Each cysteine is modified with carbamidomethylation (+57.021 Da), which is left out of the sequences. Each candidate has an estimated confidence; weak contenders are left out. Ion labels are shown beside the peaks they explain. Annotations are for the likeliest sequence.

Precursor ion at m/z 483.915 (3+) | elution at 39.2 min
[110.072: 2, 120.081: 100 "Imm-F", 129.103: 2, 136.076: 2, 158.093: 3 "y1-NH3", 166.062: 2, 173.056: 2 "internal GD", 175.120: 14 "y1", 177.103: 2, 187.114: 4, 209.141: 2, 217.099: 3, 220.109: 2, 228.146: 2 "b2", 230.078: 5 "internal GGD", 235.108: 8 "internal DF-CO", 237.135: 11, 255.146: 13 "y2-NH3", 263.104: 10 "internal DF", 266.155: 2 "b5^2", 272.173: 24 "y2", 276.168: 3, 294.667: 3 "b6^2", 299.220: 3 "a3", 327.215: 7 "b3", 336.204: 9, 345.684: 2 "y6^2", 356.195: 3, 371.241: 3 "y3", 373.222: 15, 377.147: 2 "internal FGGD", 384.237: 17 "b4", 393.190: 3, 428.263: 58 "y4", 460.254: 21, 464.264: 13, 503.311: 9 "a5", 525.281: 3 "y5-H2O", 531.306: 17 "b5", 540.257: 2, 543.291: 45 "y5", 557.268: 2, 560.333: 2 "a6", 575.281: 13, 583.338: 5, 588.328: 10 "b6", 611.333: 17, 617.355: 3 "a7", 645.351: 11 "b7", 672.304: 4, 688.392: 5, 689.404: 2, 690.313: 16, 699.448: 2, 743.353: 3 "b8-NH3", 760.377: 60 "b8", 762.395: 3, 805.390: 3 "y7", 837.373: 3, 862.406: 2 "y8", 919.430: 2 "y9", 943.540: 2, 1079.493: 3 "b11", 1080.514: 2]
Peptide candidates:
1. RAVGFGGDFDGVPR: confident
Calculated monoisotopic mass: 1448.7161 Da
Explained intensity: 72%
Measured neutral mass: 1448.723 Da
Order not shown by the fragments: R1-A2

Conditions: The sample was obtained from Homo sapiens. The fragmentation method was HCD.